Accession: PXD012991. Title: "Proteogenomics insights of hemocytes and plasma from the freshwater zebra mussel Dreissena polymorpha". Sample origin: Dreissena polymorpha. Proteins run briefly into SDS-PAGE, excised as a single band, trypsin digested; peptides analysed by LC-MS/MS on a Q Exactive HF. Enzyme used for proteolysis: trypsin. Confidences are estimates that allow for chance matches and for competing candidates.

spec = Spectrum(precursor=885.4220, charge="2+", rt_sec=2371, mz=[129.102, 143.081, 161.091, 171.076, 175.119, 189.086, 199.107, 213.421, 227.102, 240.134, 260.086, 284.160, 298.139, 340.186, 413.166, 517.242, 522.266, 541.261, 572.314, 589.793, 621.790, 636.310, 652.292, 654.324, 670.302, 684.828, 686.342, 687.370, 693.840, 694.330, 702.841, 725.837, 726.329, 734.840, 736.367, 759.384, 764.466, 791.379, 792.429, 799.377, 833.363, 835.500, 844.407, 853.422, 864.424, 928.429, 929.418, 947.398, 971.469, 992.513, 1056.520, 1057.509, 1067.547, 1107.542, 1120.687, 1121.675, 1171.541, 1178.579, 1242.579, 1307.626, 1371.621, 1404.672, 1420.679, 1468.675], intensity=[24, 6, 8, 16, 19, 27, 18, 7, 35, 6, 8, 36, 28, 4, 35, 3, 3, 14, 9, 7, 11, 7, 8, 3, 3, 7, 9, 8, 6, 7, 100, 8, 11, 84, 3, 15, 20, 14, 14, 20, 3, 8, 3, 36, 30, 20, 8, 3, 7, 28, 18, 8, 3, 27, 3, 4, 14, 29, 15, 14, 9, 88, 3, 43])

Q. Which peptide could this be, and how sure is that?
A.
- STLPEADKEYNSIM(+15.99)R: 0.99

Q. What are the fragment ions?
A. 702.841 y12-CH4SO++, 1404.672 y12-CH4SO, 734.840 y12++, 1468.675 y12, 853.422 precursor-CH4SO++, 284.160 b3-H2O, 413.166 int PEAD, 864.424 y7-CH4SO, 1178.579 y10-CH4SO, 298.139 int PEA, 992.513 y8-CH4SO, 189.086 b2, 1107.542 y9-CH4SO, 799.377 y6, 175.119 y1, 1056.520 y8, 171.076 b2-H2O, 1242.579 y10, 759.384 y13-CH4SO++, 791.379 y13++, 1307.626 y11-CH4SO, 541.261 int PEADK, 1171.541 y9, 621.790 y10++, 726.329 y12-NH3++, 1371.621 y11, 572.314 y5-CH4SO, 161.091 a2, 725.837 y12-H2O++, 636.310 y5, 589.793 y10-CH4SO++, 971.469 b9, 340.186 int LPE, 670.302 int PEADKE, 522.266 y4

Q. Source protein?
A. F-actin cross-linking protein (DPMN_090261, A0A9D4KXE1), residues 555 to 569.

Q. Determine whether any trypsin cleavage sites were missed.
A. 1 (after K8).

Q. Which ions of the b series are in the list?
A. b2 and b9.

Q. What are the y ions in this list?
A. y1, y4, y5, y6, y8, y9, y10, y11, y12 and y13.